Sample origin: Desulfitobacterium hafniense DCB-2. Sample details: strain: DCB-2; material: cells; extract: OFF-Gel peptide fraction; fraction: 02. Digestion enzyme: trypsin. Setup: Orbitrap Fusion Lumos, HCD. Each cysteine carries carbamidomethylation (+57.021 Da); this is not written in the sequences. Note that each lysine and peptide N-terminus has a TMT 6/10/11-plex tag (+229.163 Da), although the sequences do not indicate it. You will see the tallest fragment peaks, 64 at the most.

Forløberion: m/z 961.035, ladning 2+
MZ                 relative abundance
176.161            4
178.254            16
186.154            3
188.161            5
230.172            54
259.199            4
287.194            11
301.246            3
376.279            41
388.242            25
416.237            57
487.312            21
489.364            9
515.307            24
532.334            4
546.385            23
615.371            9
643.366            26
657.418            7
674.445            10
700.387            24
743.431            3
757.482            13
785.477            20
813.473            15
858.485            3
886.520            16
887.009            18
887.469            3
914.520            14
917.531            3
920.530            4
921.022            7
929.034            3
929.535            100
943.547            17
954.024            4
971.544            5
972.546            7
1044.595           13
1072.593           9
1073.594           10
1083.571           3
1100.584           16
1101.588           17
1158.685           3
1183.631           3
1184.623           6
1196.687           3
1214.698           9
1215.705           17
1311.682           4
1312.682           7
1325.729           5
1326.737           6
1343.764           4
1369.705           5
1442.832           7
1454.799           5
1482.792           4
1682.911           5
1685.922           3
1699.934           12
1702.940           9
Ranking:
1. GEVQGLTGEM[Oxidation]QGLK - 99%
PTMs: oxidation on M10
Calculated monoisotopic mass: 1920.0392 Da
Explained intensity: 64%
Bonds covered: 13 of 13
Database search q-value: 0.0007
Protein: Uncharacterized protein (Dhaf_0076, B8FY40)
Protein positions: 35-48
Residues the ladder does not order: none
Fragment ions: 230.172 -> whole tag, 259.199 -> a1, 287.194 -> b1, 376.279 -> y1, 388.242 -> a2, 416.237 -> b2, 487.312 -> a3, 489.364 -> y2, 515.307 -> b3, 546.385 -> y3, 615.371 -> a4, 643.366 -> b4, 657.418 -> y4-17, 674.445 -> y4, 700.387 -> b5, 757.482 -> y5-64, 785.477 -> a6, 813.473 -> b6, 886.520 -> a7, 914.520 -> b7, 929.034 -> prec-64^2, 943.547 -> a8, 971.544 -> b8, 1044.595 -> y8-64, 1072.593 -> a9, 1073.594 -> a9 13C, 1100.584 -> b9, 1101.588 -> b9 13C, 1183.631 -> b10-64, 1214.698 -> y10-64, 1311.682 -> b11-64